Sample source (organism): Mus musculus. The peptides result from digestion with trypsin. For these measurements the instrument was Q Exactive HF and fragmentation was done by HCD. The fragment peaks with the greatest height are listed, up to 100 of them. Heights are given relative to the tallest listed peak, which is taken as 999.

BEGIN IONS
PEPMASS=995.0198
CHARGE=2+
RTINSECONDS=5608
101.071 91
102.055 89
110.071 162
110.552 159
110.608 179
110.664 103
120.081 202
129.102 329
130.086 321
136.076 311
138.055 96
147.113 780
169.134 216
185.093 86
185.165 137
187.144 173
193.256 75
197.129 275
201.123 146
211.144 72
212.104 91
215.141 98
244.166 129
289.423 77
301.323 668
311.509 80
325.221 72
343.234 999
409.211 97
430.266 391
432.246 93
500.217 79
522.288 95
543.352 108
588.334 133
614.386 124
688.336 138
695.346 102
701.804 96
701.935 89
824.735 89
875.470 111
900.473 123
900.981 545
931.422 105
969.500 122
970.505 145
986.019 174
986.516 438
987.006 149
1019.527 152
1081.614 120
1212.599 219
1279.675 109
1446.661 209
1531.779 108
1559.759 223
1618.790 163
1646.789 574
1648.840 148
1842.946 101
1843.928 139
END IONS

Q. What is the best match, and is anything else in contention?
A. [Gln->pyro-Glu]-QQPYQMRPSLYALSPVK
ID confidence: 99%

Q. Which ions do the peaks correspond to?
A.
immonium Q: 101.071
y1-H2O: 129.102
y1-NH3: 130.086
immonium Y: 136.076
y1: 147.113
PV-CO internal: 169.134
PS internal: 185.093
PV internal: 197.129
SL internal: 201.123
a2: 212.104
y3-H2O: 325.221
y3: 343.234
y4: 430.266
b4: 500.217
y5: 543.352
y6: 614.386
b11(2+): 688.336
y15(2+): 875.470
precursor-H2O(2+): 986.019
precursor-NH3(2+): 986.516
b10: 1212.599
b12: 1446.661
a13: 1531.779
b13: 1559.759
b14: 1646.789
b16: 1842.946

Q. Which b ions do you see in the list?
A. b4, b10, b11, b12, b13, b14 and b16.

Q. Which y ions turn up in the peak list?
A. y1, y3, y4, y5, y6 and y15.